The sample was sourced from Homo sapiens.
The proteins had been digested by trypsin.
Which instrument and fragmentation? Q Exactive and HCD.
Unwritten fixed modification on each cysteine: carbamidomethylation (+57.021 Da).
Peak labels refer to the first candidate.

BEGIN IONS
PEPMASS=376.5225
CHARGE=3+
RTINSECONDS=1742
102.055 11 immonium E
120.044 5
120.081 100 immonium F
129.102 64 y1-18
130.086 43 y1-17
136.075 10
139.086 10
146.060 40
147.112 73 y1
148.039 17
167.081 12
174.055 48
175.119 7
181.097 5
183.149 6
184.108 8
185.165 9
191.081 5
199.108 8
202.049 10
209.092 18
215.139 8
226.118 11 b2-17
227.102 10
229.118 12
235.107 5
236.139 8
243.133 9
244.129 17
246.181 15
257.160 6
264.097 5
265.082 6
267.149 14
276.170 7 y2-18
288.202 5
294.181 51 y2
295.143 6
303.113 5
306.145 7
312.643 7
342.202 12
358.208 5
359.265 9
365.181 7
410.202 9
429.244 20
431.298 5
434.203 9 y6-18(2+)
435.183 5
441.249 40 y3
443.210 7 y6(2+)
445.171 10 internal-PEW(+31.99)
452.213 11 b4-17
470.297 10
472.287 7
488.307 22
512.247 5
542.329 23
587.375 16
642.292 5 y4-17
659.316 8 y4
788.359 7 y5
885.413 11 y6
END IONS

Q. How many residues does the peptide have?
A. 8 residues in total.

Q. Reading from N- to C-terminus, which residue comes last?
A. K = lysine.

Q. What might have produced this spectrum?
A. NKPEW(+31.99)FFK (probable)

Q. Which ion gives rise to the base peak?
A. m/z 120.081 is immonium F: the immonium ion of phenylalanine.

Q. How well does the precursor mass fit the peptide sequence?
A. Computed m/z 376.5222, giving +0.8 ppm error.